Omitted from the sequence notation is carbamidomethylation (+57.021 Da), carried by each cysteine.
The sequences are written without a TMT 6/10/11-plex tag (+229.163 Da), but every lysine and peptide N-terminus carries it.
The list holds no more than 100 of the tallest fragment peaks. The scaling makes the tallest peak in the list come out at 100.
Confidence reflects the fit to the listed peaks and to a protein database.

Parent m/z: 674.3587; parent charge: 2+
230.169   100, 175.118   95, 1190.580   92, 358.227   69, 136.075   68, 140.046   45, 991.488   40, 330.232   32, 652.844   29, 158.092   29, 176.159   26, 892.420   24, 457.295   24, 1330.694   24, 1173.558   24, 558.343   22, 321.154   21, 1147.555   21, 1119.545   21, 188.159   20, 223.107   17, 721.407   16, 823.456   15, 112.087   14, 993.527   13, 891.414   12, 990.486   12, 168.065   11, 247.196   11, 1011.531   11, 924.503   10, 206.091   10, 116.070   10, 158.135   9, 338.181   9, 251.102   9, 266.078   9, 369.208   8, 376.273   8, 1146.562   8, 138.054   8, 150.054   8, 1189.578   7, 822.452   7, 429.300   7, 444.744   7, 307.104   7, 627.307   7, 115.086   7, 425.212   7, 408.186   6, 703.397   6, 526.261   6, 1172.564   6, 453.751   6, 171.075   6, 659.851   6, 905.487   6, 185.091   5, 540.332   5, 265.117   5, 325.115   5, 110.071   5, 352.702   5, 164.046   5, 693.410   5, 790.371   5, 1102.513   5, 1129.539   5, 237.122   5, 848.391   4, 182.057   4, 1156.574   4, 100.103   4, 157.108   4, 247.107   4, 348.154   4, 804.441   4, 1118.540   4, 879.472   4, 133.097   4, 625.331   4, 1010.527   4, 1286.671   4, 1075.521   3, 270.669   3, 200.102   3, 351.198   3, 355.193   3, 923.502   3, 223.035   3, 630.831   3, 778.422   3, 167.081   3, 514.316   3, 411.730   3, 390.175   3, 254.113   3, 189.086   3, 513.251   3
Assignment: QVTYTTSYR, 0.99
Formula: C57[13C]4H95N14[15N]O19
Monoisotopic mass: 1346.7033 Da
Bond coverage: 8 of 8
From protein: Macrophage mannose receptor 1-like (NEMVEDRAFT_v1g196785, A7RGD7)
Organism: Nematostella vectensis
Measured neutral mass: 1346.703 Da
Fragment assignments: {"175.12": "y_1", "338.18": "y_2", "425.21": "y_3", "526.26": "y_4", "627.31": "y_5", "790.37": "y_6", "891.41": "y_7", "990.49": "y_8", "358.23": "b_1", "457.30": "b_2", "558.34": "b_3", "721.41": "b_4", "822.45": "b_5", "923.50": "b_6", "1010.53": "b_7", "157.11": "y_1-H2O", "158.09": "y_1-NH3", "321.15": "y_2-NH3", "408.19": "y_3-NH3", "540.33": "b_3-H2O", "703.40": "b_4-H2O", "804.44": "b_5-H2O", "905.49": "b_6-H2O", "1156.57": "b_8-NH3", "330.23": "a_1", "429.30": "a_2", "693.41": "a_4", "112.09": "R-NH3 immonium", "136.08": "Y immonium", "230.17": "whole tag"}

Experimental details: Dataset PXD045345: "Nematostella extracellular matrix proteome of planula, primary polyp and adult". This one is from Nematostella vectensis. Recorded for this sample: material: decellularized mesoglea (extracellular matrix). Cleaved with trypsin. The instrument used was Q Exactive.